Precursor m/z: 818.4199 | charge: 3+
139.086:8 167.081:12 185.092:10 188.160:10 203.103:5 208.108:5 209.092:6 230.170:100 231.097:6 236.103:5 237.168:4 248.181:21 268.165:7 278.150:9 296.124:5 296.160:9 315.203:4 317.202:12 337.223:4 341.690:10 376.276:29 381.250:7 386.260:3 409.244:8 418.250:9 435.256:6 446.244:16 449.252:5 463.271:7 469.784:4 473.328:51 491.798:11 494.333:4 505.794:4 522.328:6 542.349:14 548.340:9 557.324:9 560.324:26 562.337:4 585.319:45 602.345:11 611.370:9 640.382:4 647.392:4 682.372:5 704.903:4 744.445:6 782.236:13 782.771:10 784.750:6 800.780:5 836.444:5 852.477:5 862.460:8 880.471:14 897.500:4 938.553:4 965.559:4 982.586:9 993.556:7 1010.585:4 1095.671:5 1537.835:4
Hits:
1) [TMT6plex]-SERPPTILM[Oxidation]T[Phospho]EEPSSPK[TMT6plex] (75%)
2) [TMT6plex]-SERPPTILM[Oxidation]TEEPSS[Phospho]PK[TMT6plex] (20%)
Protein: F-actin-uncapping protein LRRC16A (CARMIL1, Q5VZK9)
Location: 1080-1096
Organism: Homo sapiens
Peak labels (best match):
ion	m/z
intact tag	230.17
y2	473.33
b3-NH3	585.32
y1	376.28
b2	446.24
b6-NH3	880.47
y3-H2O	542.35
b1	317.20
b3	602.35
b4-NH3(2+)	341.69
a2	418.25
internal PPT-H2O	278.15
internal PPT	296.16
a7	982.59
internal PPTI	409.24
b7-NH3	993.56
y5	744.45
internal PPTIL	522.33
b6(2+)	449.25
b4-NH3	682.37
y2(2+)	237.17
b7(2+)	505.79
y4	647.39
b8(2+)	562.34
b6	897.50
b7	1010.59

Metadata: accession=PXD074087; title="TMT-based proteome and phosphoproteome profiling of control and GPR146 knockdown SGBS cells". This one is from Homo sapiens. Sample conditions: strain: SGBS; material: preadipocyte cells; extract: TiO2-enriched phosphopeptides; multiplexed conditions: control and GPR146 knockdown, 3 replicates each. Enzyme used for proteolysis: trypsin. These are HCD spectra acquired on Orbitrap Fusion Lumos.